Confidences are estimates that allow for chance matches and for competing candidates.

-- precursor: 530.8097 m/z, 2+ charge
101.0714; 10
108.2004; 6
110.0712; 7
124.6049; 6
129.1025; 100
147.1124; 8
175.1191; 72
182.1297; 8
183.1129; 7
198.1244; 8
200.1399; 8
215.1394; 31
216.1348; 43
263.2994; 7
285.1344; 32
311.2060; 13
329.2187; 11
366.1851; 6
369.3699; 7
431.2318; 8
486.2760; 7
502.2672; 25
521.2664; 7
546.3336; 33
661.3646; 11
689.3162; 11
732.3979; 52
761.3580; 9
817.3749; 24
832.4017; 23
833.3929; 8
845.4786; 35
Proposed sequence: SKIADGSVKR 0.99
Mods: none; Chemical formula: C44H81N15O15; Mass error: +1.1 ppm; Cleavages seen: 5 of 9; Measured neutral mass: 1059.605 Da
Peak assignments:
101.0714; 10 = n/a
108.2004; 6 = n/a
110.0712; 7 = n/a
124.6049; 6 = n/a
129.1025; 100 = n/a
147.1124; 8 = n/a
175.1191; 72 = y1
182.1297; 8 = n/a
183.1129; 7 = n/a
198.1244; 8 = b2-H2O
200.1399; 8 = n/a
215.1394; 31 = n/a
216.1348; 43 = b2
263.2994; 7 = n/a
285.1344; 32 = n/a
311.2060; 13 = b3-H2O
329.2187; 11 = b3
366.1851; 6 = n/a
369.3699; 7 = n/a
431.2318; 8 = n/a
486.2760; 7 = n/a
502.2672; 25 = n/a
521.2664; 7 = n/a
546.3336; 33 = y5
661.3646; 11 = y6
689.3162; 11 = n/a
732.3979; 52 = y7
761.3580; 9 = n/a
817.3749; 24 = n/a
832.4017; 23 = n/a
833.3929; 8 = n/a
845.4786; 35 = y8

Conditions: Sample from Homo sapiens. Experimental condition: run type: fraction series; material: kidney cortex biopsy, pooled; fraction: gel slice 16. Digestion: trypsin. Spectrometer: Q Exactive HF.